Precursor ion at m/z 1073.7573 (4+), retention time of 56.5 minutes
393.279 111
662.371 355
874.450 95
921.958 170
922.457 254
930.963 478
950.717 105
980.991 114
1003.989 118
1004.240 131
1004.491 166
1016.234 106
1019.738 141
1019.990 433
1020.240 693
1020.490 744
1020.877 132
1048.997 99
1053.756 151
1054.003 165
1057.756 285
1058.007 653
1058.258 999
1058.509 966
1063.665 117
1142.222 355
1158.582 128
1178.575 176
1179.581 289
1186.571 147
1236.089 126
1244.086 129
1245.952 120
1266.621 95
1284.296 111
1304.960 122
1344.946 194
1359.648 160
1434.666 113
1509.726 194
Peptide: TDYDNFLMAHLINEKDGETFQLM[Oxidation]GLYGREPDLSSDIK
P(correct): 75%
Lower-ranked matches: TDYDNFLM[Oxidation]AHLINEKDGETFQLMGLYGREPDLSSDIK (confidence 15%)
The peaks do not settle the modification site.
Observed mass: 4291.000 Da
Peaks accounted for (top candidate): y6 at 662.371, y8 at 874.450, y35 4+ at 1019.738, y35 4+ M+1 at 1019.990, y35 4+ M+2 at 1020.240, y35 4+ M+3 at 1020.490, p-CH4SO 4+ at 1057.756, p-CH4SO 4+ M+1 at 1058.007, p-CH4SO 4+ M+2 at 1058.258, p-CH4SO 4+ M+3 at 1058.509, y31 3+ at 1179.581, y21 2+ at 1186.571, y22 2+ at 1244.086, y33 3+ at 1266.621, y34 3+ at 1304.960, b35 3+ at 1344.946, b12 at 1434.666

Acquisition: Organism: Mus musculus. Recorded for this sample: genotype: humanized sickle cell disease (Townes); material: urinary exosomes. The proteins underwent trypsin digestion. The measurements used LTQ Orbitrap as the mass spectrometer and CID for fragmentation.